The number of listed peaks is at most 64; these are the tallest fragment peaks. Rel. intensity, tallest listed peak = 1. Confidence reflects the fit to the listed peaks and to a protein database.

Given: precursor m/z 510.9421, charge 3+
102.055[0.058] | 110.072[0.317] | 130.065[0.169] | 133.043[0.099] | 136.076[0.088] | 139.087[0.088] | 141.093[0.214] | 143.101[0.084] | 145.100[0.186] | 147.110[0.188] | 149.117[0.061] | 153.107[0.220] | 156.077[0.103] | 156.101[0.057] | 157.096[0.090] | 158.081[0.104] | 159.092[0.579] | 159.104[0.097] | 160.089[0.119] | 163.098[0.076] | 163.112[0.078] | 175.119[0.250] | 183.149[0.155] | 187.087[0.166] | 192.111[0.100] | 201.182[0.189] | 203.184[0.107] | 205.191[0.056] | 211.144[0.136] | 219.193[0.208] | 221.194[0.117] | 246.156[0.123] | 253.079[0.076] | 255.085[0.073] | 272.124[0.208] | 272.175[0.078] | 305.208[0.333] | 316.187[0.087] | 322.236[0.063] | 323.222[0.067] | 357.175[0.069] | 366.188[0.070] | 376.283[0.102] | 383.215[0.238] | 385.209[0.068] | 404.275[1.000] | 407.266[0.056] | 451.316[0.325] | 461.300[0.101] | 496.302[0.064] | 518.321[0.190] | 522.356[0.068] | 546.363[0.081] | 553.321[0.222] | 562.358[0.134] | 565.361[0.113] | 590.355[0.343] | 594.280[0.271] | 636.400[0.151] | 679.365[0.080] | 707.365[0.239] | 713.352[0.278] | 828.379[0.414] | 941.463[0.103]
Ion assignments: 175.119 y1, 246.156 y2, 383.215 y3, 192.111 y3^2, 496.302 y4, 553.321 y5, 713.352 y6, 828.379 y7, 941.463 y8, 590.355 b2, 366.188 y3-NH3, 376.283 a1, 110.072 immonium H, 133.043 immonium C(cam), 159.092 immonium W
Proposed peptide: (itraq8)-VWIDC(cam)GIHAR, 0.99
Chemical formula: C61[13C]7H107N20[15N]O17S | Calculated monoisotopic mass: 1529.8080 Da | Error: -2.3 ppm | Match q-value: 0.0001 | Precursor neutral mass: 1529.804 Da | Stretches of unproven order: V1-W2

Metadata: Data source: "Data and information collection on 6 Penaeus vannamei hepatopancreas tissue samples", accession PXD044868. Species of origin: Penaeus vannamei. The sample: material: hepatopancreas; treatment: white spot syndrome virus infection; time: 12 h post infection. Digested with trypsin. Measurements were performed with Q Exactive HF as the instrument.